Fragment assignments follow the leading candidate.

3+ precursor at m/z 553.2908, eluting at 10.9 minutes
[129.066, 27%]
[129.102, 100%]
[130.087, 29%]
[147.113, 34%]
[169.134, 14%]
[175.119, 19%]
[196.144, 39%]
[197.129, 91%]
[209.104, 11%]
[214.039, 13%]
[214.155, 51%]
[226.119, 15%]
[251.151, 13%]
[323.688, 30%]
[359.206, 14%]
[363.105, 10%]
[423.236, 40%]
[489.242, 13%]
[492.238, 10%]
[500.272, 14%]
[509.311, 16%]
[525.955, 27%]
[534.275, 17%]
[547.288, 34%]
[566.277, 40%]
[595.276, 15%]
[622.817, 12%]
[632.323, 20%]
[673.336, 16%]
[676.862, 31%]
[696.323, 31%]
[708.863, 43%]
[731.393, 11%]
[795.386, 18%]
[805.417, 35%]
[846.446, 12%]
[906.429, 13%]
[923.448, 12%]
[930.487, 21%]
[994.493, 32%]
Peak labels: 147.113 [y1] | 595.276 [y4] | 696.323 [y5] | 795.386 [y6] | 923.448 [y7] | 994.493 [y8] | 566.277 [y9 2+] | 622.817 [y10 2+] | 673.336 [y11 2+] | 708.863 [y12 2+] | 129.102 [y1-H2O] | 130.087 [y1-NH3] | 632.323 [y5-CH4SO] | 731.393 [y6-CH4SO] | 906.429 [y7-NH3] | 930.487 [y8-CH4SO] | 534.275 [y9-CH4SO 2+] | 676.862 [y12-CH4SO 2+] | 509.311 [b5-H2O] | 323.688 [b6-H2O 2+] | 359.206 [b7-H2O 2+] | 846.446 [b8-NH3] | 423.236 [b8-H2O 2+] | 214.155 [a2] | 547.288 [precursor-H2O 3+] | 209.104 [int. HA] | 251.151 [int. LH]
Leading candidate: QIATLHAQVTDM(ox)K(cm)K [favoured]
Neutral mass: 1656.851 Da

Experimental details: The sample under study is from Mus musculus. BMDMs primed with LPS (500 ng/mL, 4 h) then ATP (5 mM, 20 min); lysates immunoprecipitated with anti-ASC antibody; LC-MS/MS on Q Exactive HF. Enzymatic digestion was performed using trypsin. MS instrument: Q Exactive HF | fragmentation: HCD.